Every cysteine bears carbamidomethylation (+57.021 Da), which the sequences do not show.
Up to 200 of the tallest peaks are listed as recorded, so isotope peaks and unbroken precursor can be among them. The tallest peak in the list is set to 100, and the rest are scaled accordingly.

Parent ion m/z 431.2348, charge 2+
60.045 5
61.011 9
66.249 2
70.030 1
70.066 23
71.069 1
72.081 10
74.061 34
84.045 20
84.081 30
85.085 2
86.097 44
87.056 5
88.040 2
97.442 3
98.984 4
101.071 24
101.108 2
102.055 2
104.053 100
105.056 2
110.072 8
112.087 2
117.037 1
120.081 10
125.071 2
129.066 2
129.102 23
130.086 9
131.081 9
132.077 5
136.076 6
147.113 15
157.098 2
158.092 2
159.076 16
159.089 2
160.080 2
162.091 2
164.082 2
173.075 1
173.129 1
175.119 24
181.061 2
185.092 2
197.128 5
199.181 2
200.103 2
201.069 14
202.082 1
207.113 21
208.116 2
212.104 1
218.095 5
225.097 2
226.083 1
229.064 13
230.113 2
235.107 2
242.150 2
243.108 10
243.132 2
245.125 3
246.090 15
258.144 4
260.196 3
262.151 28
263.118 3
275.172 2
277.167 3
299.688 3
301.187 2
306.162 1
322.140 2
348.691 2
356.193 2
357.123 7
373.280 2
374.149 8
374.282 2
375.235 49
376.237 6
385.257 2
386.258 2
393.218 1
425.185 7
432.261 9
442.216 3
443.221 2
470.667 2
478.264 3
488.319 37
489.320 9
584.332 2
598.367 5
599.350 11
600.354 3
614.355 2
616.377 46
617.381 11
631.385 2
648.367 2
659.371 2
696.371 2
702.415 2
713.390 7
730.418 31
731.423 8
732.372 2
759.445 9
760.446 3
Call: MNQLLSR (0.99)
Precursor error: +1.4 ppm; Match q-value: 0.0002; Species: Mus musculus; Neutral mass: 860.455 Da
Fragment ions:
* 60.045 = imm. S
* 84.045 = imm. Q-NH3
* 86.097 = imm. L/I
* 87.056 = imm. N
* 101.071 = imm. Q
* 104.053 = imm. M
* 105.056 = imm. M M+1
* 112.087 = imm. R-NH3
* 158.092 = y1-NH3
* 175.119 = y1
* 218.095 = a2
* 229.064 = b2-NH3
* 242.150 = internal QL
* 243.108 = internal NQ
* 245.125 = y2-NH3
* 246.090 = b2
* 262.151 = y2
* 299.688 = y5-H2O++
* 356.193 = internal NQL
* 357.123 = b3-NH3
* 374.149 = b3
* 375.235 = y3
* 376.237 = y3 M+1
* 488.319 = y4
* 489.320 = y4 M+1
* 598.367 = y5-H2O
* 599.350 = y5-NH3
* 600.354 = y5-NH3 M+1
* 616.377 = y5
* 617.381 = y5 M+1
* 713.390 = y6-NH3
* 730.418 = y6
* 731.423 = y6 M+1

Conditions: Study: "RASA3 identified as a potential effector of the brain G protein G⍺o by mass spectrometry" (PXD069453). Taxonomy: Mus musculus. Protease used: trypsin. Tandem mass spectra were obtained on Q Exactive Plus.